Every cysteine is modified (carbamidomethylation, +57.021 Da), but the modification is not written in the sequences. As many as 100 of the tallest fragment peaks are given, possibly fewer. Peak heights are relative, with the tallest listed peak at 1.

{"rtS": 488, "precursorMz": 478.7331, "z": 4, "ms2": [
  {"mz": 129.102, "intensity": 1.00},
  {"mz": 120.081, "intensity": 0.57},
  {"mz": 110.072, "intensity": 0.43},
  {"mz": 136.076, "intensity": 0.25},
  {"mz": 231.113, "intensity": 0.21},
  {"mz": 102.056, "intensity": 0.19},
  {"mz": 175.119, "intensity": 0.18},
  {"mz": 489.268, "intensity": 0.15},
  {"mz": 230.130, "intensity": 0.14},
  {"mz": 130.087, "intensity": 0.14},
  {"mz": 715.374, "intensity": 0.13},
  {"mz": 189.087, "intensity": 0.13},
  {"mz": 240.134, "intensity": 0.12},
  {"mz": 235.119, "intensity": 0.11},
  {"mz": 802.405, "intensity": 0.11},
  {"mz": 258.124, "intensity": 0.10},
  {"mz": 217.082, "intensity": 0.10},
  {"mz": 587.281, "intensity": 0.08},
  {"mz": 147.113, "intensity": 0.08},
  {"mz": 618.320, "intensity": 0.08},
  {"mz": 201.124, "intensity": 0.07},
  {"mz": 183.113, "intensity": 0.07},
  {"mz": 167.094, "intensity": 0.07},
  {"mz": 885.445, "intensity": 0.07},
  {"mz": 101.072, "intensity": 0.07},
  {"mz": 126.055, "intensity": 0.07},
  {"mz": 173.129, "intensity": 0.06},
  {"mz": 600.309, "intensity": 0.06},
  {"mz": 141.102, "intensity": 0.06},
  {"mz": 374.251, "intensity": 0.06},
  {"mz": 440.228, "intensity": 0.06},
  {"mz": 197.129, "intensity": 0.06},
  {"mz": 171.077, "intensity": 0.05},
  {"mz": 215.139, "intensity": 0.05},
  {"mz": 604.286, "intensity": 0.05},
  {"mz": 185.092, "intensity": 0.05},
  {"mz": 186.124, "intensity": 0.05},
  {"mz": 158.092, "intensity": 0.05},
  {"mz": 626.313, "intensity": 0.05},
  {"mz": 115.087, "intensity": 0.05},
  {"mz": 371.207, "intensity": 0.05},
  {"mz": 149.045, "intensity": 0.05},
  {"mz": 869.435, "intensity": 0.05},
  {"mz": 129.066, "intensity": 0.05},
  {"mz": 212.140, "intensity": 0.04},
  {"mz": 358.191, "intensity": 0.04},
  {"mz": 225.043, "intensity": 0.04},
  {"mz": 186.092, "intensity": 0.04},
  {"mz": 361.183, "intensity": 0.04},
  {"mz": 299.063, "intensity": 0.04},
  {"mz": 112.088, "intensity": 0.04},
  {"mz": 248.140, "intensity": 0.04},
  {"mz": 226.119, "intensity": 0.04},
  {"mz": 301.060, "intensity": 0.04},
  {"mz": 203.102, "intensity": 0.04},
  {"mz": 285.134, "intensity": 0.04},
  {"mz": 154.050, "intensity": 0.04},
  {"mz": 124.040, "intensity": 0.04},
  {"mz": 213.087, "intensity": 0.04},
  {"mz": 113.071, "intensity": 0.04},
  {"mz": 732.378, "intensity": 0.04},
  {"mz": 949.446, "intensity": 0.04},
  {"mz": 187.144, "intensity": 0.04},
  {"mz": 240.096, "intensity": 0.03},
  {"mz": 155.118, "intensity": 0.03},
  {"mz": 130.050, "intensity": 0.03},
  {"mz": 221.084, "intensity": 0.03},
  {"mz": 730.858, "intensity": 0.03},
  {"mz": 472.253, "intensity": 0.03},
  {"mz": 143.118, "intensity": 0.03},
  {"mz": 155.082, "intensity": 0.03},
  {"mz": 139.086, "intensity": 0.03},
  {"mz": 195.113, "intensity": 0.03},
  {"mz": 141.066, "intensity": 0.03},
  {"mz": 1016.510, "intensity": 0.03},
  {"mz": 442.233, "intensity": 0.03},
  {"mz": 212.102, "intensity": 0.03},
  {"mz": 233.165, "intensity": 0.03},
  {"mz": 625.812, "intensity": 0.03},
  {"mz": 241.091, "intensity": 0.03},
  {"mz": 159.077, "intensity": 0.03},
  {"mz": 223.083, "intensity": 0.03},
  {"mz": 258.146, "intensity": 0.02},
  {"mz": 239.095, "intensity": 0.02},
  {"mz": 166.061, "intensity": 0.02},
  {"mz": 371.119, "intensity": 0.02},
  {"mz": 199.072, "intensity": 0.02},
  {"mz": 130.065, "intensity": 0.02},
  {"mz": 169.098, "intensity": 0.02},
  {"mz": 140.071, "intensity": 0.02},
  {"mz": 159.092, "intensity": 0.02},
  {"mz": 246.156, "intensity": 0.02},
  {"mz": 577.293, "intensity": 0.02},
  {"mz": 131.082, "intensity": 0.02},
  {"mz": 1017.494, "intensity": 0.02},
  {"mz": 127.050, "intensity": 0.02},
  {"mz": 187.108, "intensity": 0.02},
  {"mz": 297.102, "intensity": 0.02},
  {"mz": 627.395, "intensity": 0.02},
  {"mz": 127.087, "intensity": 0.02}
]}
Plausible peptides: {"QFLSETEKM(+15.99)SPEDRAK": "high"}
Modified residues: oxidation on M9; Explained intensity: 41%; From protein: Ubiquitin carboxyl-terminal hydrolase isozyme L1 (UCHL1, P09936); Protein's organism: Homo sapiens; Measured neutral mass: 1910.903 Da
What each peak is: y1 147.113, y3 374.251, y5 618.320, y6 715.374, y6(2+) 358.191, y7 802.405, y8 949.446, y1-H2O 129.102, y1-NH3 130.087, y2-NH3 201.124, y4-NH3 472.253, y5-H2O 600.309, y8-CH4SO 885.445, b2-H2O 258.124, b3-H2O 371.207, b5-H2O 587.281, a1 101.072, a2 248.140, imm(E) 102.056, imm(R-NH3) 112.088, imm(F) 120.081

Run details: The analysed material came from Homo sapiens. Digestion of the proteins employed trypsin. Dissociation method: HCD.